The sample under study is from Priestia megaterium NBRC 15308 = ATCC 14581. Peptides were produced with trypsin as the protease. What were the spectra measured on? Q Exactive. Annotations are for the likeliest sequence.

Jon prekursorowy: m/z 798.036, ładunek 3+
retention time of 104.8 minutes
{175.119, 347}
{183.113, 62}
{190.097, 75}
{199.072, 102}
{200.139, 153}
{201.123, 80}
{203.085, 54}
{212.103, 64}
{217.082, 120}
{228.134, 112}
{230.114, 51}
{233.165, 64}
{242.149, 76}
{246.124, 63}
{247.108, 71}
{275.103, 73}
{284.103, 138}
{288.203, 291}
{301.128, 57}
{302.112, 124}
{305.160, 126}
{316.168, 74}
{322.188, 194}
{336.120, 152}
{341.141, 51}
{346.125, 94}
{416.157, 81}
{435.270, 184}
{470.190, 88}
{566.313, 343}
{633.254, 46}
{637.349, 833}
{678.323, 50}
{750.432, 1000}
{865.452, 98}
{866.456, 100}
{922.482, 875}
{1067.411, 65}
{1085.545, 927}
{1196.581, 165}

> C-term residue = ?
Arginine [R].

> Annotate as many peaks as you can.
y1 +R (175.119); y2 +F (322.188); y3 +I (435.270); y4 +M (566.313); y5 +A (637.349); y6 +I (750.432); y7 +D (865.452); y8 +G (922.482); y9 +Y (1085.545); b3 +AAS (230.114); y2-NH3 (305.160); y10-NH3 (1196.581); b3-H2O (212.103); b4-H2O (341.141); b5-H2O (470.190); b6-H2O (633.254); int SE-H2O (199.072); int NL-CO (200.139); int AM (203.085); int SE (217.082); int NL (228.134); int LQ (242.149); int WN (301.128); int DW (302.112); int IAM (316.168); int YGD (336.120); int SEE (346.125); int DWN (416.157); y7 iso1 (866.456)

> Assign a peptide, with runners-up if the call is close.
AASEEYDWNLQYGDIAMIFR
Posterior probability: 0.99
Runners-up: none

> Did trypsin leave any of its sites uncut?
No site was missed.

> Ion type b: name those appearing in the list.
b3.

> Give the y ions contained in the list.
y1, y2, y3, y4, y5, y6, y7, y8 and y9.